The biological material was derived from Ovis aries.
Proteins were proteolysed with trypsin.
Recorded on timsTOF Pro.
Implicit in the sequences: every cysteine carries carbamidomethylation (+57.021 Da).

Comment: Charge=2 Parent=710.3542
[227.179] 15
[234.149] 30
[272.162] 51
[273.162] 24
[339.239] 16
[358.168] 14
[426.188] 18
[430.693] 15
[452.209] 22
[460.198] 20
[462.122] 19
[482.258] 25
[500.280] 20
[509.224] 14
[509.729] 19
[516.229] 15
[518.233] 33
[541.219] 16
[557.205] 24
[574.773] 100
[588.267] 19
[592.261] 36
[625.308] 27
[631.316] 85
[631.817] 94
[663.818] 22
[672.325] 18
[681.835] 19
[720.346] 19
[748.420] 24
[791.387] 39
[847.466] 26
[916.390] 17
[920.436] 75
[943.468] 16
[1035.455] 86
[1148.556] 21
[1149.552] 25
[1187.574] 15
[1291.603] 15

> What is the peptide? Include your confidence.
  SALLDEAKDQDSK [0.99]

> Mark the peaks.
574.773 y10(2+), 631.817 y11(2+)+i, 1035.455 y9, 631.316 y11(2+), 920.436 y8, 272.162 b3, 791.387 y7, 592.261 y5, 518.233 y9(2+), 234.149 y2, 1149.552 y10+i, 482.258 b5-18, 452.209 y8-17(2+), 1148.556 y10, 460.198 y4-17, 500.280 b5, 720.346 y6, 509.729 y9-17(2+), 943.468 b9, 509.224 y9-18(2+)

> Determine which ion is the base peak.
The ion y10(2+) gives the peak at m/z 574.773; it corresponds to the last 10 residues (LDEAKDQDSK), charge 2+.